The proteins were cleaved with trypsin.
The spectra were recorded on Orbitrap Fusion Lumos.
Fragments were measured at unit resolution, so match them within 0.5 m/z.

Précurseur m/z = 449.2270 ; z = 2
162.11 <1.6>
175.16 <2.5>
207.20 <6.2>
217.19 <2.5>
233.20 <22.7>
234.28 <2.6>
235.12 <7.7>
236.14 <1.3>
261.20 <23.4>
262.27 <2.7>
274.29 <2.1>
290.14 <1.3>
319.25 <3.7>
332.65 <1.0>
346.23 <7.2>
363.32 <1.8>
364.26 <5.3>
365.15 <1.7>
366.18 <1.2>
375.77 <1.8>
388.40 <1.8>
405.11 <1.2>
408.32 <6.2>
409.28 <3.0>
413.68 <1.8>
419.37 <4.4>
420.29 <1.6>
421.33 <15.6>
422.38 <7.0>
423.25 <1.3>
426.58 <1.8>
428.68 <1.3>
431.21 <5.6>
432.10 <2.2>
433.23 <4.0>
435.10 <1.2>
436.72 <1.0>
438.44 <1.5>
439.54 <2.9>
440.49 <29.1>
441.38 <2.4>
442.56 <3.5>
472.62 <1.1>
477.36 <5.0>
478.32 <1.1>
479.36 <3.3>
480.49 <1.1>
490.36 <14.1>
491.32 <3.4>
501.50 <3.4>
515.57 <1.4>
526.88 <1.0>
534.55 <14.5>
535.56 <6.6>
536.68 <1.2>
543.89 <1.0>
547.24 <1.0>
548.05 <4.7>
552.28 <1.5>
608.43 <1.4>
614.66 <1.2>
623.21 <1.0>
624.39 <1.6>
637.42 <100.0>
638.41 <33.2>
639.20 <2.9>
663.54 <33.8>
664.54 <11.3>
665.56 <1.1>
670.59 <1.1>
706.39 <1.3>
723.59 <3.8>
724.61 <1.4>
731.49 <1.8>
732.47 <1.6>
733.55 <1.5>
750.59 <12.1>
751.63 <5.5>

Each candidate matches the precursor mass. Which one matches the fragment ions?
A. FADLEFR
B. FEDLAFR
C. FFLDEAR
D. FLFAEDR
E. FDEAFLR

Choose D, FLFAEDR.

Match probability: 99%
Peak identities:
175.16 → y1
233.20 → a2
261.20 → b2
408.32 → b3
419.37 → y3
420.29 → y3 13C
440.49 → precursor-H2O++
479.36 → b4
480.49 → b4 13C
490.36 → y4
491.32 → y4 13C
637.42 → y5
638.41 → y5 13C
723.59 → b6
724.61 → b6 13C
750.59 → y6
751.63 → y6 13C